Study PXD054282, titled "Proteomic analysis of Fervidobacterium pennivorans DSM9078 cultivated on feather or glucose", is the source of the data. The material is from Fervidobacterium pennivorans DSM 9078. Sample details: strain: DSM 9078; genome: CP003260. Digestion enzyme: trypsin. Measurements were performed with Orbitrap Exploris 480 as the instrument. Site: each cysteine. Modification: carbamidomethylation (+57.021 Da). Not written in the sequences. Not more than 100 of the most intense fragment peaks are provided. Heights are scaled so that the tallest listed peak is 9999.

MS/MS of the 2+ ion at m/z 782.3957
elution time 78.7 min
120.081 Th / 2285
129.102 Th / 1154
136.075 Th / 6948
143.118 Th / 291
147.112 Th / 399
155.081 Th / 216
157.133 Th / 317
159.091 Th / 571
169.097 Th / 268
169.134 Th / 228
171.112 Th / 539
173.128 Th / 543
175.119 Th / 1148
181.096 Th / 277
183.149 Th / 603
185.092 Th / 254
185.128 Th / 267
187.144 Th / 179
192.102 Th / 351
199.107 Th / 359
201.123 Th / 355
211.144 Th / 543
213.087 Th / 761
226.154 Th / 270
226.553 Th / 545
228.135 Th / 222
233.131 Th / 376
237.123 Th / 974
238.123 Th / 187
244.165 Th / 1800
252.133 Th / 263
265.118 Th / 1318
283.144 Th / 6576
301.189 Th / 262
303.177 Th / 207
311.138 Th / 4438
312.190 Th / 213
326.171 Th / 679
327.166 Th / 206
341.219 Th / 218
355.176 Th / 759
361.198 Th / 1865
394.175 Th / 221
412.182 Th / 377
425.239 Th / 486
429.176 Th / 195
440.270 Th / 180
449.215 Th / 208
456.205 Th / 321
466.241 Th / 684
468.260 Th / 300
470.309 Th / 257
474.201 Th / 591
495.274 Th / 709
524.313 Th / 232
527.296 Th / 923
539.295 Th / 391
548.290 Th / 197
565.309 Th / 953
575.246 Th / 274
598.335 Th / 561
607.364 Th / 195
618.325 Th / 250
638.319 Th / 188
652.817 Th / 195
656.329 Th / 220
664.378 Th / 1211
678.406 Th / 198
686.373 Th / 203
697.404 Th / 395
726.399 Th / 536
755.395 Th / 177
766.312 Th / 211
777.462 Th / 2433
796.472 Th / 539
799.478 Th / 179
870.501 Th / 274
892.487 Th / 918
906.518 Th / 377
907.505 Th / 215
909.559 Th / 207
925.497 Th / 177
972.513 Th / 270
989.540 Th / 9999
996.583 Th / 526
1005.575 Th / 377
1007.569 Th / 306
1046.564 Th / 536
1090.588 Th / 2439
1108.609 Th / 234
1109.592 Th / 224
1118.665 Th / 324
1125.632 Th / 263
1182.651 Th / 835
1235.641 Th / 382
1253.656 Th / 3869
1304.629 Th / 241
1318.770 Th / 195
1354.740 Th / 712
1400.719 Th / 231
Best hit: YFYTPDIVVYQR, 0.99
Modifications: none; Molecular formula: C76H106N16O20; Share of listed intensity explained: 66%; Source protein: ABC-type dipeptide transport system, periplasmic component (Ferpe_0409, H9UAK6); Position in protein: 200-211; Species: Fervidobacterium pennivorans; Termini: one end was not made by the enzyme; Order not fixed by the main ion series: none
Peak annotations:
mz,ion
175.12,y1
303.18,y2
466.24,y3
565.31,y4
664.38,y5
777.46,y6
892.49,y7
989.54,y8
495.27,y8^2
1090.59,y9
1253.66,y10
1400.72,y11
311.14,b2
474.20,b3
575.25,b4
449.22,y3-NH3
972.51,y8-NH3
1235.64,y10-H2O
618.33,y10-H2O^2
283.14,a2
171.11,TP-CO internal
181.10,TP-H2O internal
185.09,PD-CO internal
199.11,TP internal
213.09,PD internal
237.12,YT-CO internal
265.12,YT internal
326.17,PDI internal
425.24,PDIV internal
120.08,imm(F)
136.08,imm(Y)